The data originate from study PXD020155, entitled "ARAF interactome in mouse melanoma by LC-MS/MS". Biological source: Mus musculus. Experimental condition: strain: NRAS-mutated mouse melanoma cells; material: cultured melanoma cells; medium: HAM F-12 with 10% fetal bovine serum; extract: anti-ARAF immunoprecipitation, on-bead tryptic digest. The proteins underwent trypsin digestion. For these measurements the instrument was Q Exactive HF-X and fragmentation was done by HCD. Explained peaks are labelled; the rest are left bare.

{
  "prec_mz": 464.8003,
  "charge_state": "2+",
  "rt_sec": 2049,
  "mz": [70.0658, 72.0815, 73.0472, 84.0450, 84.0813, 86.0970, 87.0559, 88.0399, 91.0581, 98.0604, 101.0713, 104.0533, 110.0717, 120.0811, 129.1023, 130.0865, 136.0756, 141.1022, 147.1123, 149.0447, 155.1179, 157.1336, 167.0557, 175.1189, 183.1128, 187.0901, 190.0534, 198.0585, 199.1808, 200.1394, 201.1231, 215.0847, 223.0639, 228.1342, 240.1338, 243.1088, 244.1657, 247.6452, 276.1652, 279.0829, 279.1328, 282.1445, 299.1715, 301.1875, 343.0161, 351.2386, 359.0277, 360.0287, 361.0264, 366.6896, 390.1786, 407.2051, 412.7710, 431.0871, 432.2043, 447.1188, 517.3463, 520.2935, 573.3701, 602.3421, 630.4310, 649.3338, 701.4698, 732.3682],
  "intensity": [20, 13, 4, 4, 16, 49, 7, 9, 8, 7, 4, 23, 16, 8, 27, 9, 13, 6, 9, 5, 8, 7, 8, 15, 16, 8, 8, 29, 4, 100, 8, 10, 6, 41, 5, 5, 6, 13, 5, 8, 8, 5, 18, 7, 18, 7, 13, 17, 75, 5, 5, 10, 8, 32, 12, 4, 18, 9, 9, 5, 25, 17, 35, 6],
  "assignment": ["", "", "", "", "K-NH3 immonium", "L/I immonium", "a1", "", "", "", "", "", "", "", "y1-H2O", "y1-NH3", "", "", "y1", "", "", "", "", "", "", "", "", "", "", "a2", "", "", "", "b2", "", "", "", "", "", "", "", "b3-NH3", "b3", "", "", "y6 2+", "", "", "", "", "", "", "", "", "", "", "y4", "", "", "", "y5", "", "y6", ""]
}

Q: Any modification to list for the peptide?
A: No.

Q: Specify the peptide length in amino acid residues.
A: The peptide has 8 residues.

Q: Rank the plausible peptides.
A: NLAITLRK [probable]

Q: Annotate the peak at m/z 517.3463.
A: Ion: y4. m/z: 517.3463. Corresponds to the last 4 residues (TLRK), charge 1+.

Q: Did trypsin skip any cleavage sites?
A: The chain stayed uncut after R7, which makes 1.